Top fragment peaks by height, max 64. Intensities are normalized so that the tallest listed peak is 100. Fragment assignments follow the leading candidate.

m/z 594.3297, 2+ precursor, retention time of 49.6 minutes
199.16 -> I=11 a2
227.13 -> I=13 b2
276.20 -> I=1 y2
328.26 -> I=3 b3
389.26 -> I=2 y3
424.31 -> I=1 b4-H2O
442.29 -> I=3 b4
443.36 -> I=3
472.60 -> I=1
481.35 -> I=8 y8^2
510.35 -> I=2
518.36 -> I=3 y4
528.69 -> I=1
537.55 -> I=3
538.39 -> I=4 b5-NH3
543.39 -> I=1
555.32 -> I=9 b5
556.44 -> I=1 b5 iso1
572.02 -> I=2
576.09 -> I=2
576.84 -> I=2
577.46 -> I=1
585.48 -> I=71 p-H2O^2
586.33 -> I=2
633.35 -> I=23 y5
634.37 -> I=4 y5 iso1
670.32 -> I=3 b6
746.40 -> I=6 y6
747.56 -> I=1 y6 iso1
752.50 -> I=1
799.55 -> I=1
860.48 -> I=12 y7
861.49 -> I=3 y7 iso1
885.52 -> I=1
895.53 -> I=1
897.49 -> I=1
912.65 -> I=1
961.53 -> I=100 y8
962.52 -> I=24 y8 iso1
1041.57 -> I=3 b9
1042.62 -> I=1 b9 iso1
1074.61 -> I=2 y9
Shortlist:
#1 IITNIDELEK [99%]
Share of listed intensity explained: 92%
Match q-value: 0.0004
From protein: Cell wall binding protein cwp2 (cwp2, Q183M5)
Protein positions: 79-88
Protein's organism: Clostridioides difficile
Observed mass: 1186.645 Da
Order not fixed by the main ion series: none

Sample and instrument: In terms of species, the sample is from Clostridioides difficile 630. Conditions of this sample: strain: 630Δerm; material: cells; extract: cytosolic protein fraction; medium: brain heart infusion (BHI) complex medium; time: early stationary phase; internal standard: 15N-labelled cells grown on 15N-CDCM. Digestion enzyme: trypsin. The peptide ions were fragmented by CID; the mass spectrometer was LTQ Orbitrap Velos. Fragments were measured at unit resolution, so match them within 0.5 m/z.